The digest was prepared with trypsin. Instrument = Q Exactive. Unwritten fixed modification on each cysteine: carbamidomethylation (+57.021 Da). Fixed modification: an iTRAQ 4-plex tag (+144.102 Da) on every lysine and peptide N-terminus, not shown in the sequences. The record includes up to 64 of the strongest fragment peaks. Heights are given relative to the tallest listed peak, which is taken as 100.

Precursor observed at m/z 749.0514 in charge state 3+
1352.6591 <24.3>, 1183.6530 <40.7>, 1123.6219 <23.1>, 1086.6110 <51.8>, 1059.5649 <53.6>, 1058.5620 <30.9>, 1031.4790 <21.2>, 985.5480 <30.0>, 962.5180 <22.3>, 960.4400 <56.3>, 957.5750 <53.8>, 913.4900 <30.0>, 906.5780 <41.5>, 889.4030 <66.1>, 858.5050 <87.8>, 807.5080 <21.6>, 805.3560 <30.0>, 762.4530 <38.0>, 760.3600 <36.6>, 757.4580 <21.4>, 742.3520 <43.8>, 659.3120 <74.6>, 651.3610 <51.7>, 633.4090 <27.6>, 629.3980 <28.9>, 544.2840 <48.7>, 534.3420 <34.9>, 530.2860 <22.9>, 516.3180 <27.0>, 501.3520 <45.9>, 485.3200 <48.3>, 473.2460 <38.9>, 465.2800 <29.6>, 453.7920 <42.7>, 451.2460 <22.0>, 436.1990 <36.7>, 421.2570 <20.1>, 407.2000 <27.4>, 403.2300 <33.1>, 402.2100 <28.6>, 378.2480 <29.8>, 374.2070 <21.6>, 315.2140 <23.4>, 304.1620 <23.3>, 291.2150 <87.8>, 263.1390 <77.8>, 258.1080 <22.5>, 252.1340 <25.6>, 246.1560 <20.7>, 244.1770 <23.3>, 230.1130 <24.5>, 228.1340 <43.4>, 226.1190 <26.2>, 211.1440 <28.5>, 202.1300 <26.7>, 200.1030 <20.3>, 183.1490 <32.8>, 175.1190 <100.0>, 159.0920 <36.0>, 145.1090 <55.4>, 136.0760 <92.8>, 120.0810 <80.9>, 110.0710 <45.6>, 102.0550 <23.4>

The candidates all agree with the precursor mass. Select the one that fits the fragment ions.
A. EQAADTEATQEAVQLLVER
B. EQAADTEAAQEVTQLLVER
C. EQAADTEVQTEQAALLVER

B.

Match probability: 99%
Peak identities:
ion	m/z
immonium E	102.06
tag ion	145.11
y1	175.12
a1	246.16
AAD internal	258.11
y2	304.16
b2	402.21
y3	403.23
b3	473.25
y4	516.32
b4	544.28
y5	629.40
b5	659.31
b6-H2O	742.35
y6	757.46
b6	760.36
y7	858.51
b7	889.40
y8	957.58
b8	960.44
b9	1031.48
y9	1086.61